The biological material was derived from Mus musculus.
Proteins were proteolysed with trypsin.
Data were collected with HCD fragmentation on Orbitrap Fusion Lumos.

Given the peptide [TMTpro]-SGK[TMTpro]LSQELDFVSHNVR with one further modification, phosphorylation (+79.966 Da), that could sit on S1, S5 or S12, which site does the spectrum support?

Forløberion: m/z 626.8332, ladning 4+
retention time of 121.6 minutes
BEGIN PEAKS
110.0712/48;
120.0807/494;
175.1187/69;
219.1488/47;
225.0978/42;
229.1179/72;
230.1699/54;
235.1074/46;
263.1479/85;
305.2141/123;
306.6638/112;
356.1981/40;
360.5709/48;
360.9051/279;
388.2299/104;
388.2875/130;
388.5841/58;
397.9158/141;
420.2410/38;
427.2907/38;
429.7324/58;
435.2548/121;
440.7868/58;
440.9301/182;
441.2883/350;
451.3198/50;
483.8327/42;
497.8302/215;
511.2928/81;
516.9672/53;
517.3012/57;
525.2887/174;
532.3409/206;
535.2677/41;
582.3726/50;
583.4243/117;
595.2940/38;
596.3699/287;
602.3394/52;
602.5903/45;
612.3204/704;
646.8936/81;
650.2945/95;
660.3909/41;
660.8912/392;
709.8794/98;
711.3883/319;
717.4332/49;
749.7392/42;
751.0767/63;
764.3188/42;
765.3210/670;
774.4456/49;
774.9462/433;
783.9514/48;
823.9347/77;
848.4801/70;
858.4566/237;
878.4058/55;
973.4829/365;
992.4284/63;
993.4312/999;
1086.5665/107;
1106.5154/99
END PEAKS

The peptide is [TMTpro]-SGK[TMTpro]LS[Phospho]QELDFVSHNVR; the site is S5. For b3++ at 441.2883 and b4++ at 497.8302, S5 gives a match and placement on S1 gives none. On the basis of y5 at 612.3204, y6 at 711.3883 and y8 at 973.4829, the site that fits is S5, not S12.

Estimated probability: 0.98
Peak identities: 110.0712 Imm-H; 120.0807 Imm-F; 175.1187 y1; 225.0978 int. SH; 229.1179 int. LD; 263.1479 y4++; 305.2141 cleaved tag; 306.6638 y5++; 356.1981 y6++; 388.2299 y3; 429.7324 y7++; 441.2883 b3++; 497.8302 b4++; 525.2887 y4; 532.3409 b5-H3PO4++; 595.2940 y5-NH3; 596.3699 b6-H3PO4++; 602.3394 prec-H3PO4++++; 602.5903 prec-H3PO4++++ 13C; 612.3204 y5; 660.8912 b7-H3PO4++; 709.8794 b7++; 711.3883 y6; 717.4332 b8-H3PO4++; 774.9462 b9-H3PO4++; 823.9347 b9++; 848.4801 b10-H3PO4++; 858.4566 y7; 973.4829 y8; 1086.5665 y9